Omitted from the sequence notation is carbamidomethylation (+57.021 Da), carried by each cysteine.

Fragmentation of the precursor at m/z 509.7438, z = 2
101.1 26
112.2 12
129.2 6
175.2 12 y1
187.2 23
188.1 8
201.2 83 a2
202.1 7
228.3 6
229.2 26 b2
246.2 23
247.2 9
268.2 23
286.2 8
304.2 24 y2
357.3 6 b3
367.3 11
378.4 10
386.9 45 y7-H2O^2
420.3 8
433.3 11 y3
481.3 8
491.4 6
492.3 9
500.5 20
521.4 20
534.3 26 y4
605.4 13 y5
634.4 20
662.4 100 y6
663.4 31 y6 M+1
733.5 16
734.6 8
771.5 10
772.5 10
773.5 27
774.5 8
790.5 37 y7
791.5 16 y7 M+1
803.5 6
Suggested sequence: DLQGATEER
Estimated confidence: 99%
Other candidates: none
PTMs: none
Elemental formula: C40H67N13O18
Precursor mass error: +0.3 ppm
Explained intensity: 55%
Bond coverage: 7 of 8
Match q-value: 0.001
Protein's organism: Homo sapiens
Neutral mass: 1017.473 Da
Stretches of unproven order: D1-L2

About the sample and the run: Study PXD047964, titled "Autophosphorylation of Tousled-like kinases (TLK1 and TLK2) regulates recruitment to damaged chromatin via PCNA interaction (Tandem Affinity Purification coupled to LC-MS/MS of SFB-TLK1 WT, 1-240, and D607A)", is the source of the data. The material is from Homo sapiens. Sample conditions: strain: HEK293T; material: cells; treatment: tandem affinity purification with SFB-TLK1 bait; extract: streptavidin and S-protein affinity purified complexes. Proteolysis was carried out with trypsin. The measurements were made on Orbitrap Fusion Lumos. Fragment masses are of low resolution, good to about 0.5 m/z.